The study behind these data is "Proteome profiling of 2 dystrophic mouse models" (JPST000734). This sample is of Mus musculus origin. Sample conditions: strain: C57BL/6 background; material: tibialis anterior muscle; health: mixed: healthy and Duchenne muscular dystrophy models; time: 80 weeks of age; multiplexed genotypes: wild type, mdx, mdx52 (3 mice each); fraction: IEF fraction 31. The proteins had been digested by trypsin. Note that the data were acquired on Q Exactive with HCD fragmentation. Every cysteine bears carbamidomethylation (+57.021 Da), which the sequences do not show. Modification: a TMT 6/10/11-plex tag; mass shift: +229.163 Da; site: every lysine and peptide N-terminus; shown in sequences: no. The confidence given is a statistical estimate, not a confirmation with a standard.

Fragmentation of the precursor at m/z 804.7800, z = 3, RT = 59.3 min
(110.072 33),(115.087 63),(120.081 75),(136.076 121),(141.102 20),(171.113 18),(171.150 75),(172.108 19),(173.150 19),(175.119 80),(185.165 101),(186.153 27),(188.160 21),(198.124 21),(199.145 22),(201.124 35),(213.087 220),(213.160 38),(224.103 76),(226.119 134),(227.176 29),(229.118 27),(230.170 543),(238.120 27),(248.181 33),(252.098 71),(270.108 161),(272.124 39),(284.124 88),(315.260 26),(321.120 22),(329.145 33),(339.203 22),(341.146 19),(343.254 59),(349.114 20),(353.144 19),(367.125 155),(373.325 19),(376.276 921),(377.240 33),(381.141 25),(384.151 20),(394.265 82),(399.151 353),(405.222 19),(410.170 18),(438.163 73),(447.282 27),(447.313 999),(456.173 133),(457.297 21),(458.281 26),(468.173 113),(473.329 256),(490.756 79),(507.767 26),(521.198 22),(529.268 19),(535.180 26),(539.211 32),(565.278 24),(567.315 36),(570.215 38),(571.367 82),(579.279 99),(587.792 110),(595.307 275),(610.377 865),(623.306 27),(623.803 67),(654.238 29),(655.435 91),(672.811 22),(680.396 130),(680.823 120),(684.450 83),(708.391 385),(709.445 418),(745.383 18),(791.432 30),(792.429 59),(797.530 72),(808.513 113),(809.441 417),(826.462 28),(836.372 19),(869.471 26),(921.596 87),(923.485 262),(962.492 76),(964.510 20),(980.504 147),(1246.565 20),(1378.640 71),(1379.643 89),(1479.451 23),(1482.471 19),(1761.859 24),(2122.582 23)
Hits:
* FW[Dioxidation]ITNGPDADILVVYAK (confidence 90%)
Modified residues: dioxidation on W2
Precursor error: +1.6 ppm
Bond coverage: 13 of 16
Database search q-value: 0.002
Source protein: Isovaleryl-CoA dehydrogenase, mitochondrial (Ivd, Q9JHI5)
Organism: Mus musculus
Order not shown by the fragments: P7-D10
Assignments: 120.081 [F immonium]; 136.076 [Y immonium]; 171.150 [internal-VV-CO]; 185.165 [internal-LV-CO]; 199.145 [internal-VV]; 201.124 [internal-DI-CO]; 213.087 [internal-PD]; 213.160 [internal-LV]; 227.176 [internal-IL]; 229.118 [internal-DI]; 230.170 [whole tag]; 270.108 [internal-GPD]; 284.124 [internal-PDA]; 341.146 [internal-GPDA]; 376.276 [y(1)]; 377.240 [b(1)]; 384.151 [internal-NGPD]; 399.151 [internal-PDAD]; 447.313 [y(2)]; 567.315 [a(2)]; 595.307 [b(2)]; 610.377 [y(3)]; 680.396 [a(3)]; 708.391 [b(3)]; 709.445 [y(4)]; 791.432 [b(4)-H2O]; 808.513 [y(5)]; 809.441 [b(4)]; 921.596 [y(6)]; 923.485 [b(5)]; 962.492 [b(6)-H2O]; 980.504 [b(6)]; 1378.640 [b(10)]; 1379.643 [b(10) M+1]